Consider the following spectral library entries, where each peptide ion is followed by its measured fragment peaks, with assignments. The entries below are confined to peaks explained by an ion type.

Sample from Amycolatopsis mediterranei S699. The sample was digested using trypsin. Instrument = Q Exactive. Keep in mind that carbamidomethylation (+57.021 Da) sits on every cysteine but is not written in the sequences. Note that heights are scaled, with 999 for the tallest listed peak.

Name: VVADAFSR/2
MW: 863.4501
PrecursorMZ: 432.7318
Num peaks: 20
72.081 999 Imm-V
112.087 17 Imm-R-NH3
120.081 90 Imm-F
143.117 67 int(VA-CO)
159.076 19 int(AD-CO)
171.113 69 int(VA)
171.149 803 a2
175.118 111 y1
187.071 46 int(AD)
199.144 256 b2
245.123 34 y2-NH3
258.108 23 int(ADA)
262.150 23 y2
270.181 18 b3
392.193 17 y3-NH3
409.219 38 y3
480.255 323 y4
595.282 146 y5
666.319 751 y6
765.384 89 y7
ID confidence: 99%

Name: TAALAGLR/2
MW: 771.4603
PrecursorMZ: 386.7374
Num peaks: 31
74.061 279 a1
86.097 780 Imm-L/I
112.087 18 Imm-R-NH3
115.087 43 int(AA-CO)
143.082 30 int(AA)
143.118 22 int(GL-CO)
145.097 999 a2
155.081 26 b2-H2O
157.133 146 int(AL-CO)
158.092 57 y1-NH3
171.112 20 int(GL)
173.092 766 b2
175.119 270 y1
185.128 88 int(AL)
226.118 46 b3-H2O
242.149 26 int(LAG)
244.129 266 b3
256.165 15 int(AAL)
265.175 20 y5++
271.176 41 y2-NH3
288.204 34 y2
313.186 27 int(ALAG)
328.197 53 y3-NH3
345.223 230 y3
357.210 14 b4
399.236 41 y4-NH3
416.261 503 y4
529.345 320 y5
583.353 16 y6-NH3
600.381 619 y6
671.419 65 y7
ID confidence: 99%

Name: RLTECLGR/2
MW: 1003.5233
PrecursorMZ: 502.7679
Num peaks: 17
74.061 140 Imm-T
84.044 102 Imm-E-H2O
86.097 730 Imm-L/I
102.055 68 Imm-E
112.087 250 Imm-R-NH3
157.108 103 y1-H2O
158.092 181 y1-NH3
175.119 999 y1
215.112 93 y2-NH3
330.663 132 b5++
493.766 127 parent-H2O++
494.256 724 parent-NH3++
500.279 113 b4
505.251 74 y4
660.311 103 b5
735.340 128 y6
830.414 104 b7
ID confidence: 98%

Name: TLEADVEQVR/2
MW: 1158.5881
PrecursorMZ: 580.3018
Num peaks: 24
84.045 77 Imm-E-H2O
86.097 162 Imm-L/I
88.040 21 Imm-D
101.071 94 Imm-Q
102.055 70 Imm-E
158.092 22 y1-NH3
175.119 115 y1
187.071 11 int(AD)
187.144 999 a2
197.129 35 b2-H2O
215.139 339 b2
274.187 26 y2
298.104 17 int(EAD-H2O)
316.112 14 int(EAD)
344.183 66 b3
385.220 18 y3-NH3
402.245 64 y3
531.288 141 y4
571.297 25 parent-H2O++
630.356 196 y5
745.384 202 y6
816.419 352 y7
927.451 75 y8-H2O
945.462 616 y8
ID confidence: 99%

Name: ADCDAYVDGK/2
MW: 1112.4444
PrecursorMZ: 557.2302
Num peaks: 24
84.081 302 Imm-K-NH3
88.040 192 Imm-D
129.102 516 y1-H2O
130.086 156 y1-NH3
133.043 859 Imm-C(cam)
136.075 337 Imm-Y
147.113 328 y1
159.076 578 a2
187.071 512 b2
187.108 555 y2-NH3
204.134 999 y2
301.152 263 y3-H2O
319.161 905 y3
347.100 631 b3
350.136 159 int(DAY)
391.090 82 int(DCD)
418.228 520 y4
462.130 141 b4
510.167 139 int(CDAY)
581.292 686 y5
652.330 677 y6
767.353 885 y7
909.367 280 y8-H2O
927.389 677 y8
ID confidence: 99%